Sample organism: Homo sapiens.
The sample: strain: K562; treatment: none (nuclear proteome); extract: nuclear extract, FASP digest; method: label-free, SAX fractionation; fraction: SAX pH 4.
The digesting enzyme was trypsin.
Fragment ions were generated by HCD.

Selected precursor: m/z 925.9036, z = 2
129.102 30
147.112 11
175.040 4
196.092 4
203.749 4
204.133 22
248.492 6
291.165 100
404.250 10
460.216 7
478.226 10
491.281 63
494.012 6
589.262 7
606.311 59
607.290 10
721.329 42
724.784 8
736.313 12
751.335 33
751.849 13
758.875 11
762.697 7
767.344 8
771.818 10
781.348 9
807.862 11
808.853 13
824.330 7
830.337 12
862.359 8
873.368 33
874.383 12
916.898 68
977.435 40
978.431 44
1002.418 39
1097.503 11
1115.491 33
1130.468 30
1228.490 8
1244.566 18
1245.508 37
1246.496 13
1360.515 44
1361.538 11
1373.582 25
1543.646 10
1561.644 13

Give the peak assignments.
y1 +K	147.112
y2 +G	204.133
y3 +S	291.165
y4 +I	404.250
y5 +S	491.281
y6 +D	606.311
y7 +N[+0.9840]	721.329
y9 +EQ	978.431
y10 +H	1115.491
y12 +EE	1373.582
y13^2 +K	751.335
y14^2 +D	808.853
b4	478.226
b6 +EE	736.313
b7 +H	873.368
b8 +E	1002.418
b9 +Q	1130.468
b10 +N[+0.9840]	1245.508
b11 +D	1360.515
b14^2 +SIS	824.330
y1-H2O	129.102
b4-H2O	460.216
b5-H2O	589.262
b10-NH3	1228.490
b13-H2O^2	771.818
prec-H2O^2	916.898

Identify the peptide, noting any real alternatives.
FSDKEEHEQN[+0.9840]DSISGK
Estimated confidence: 0.99
Competing matches: -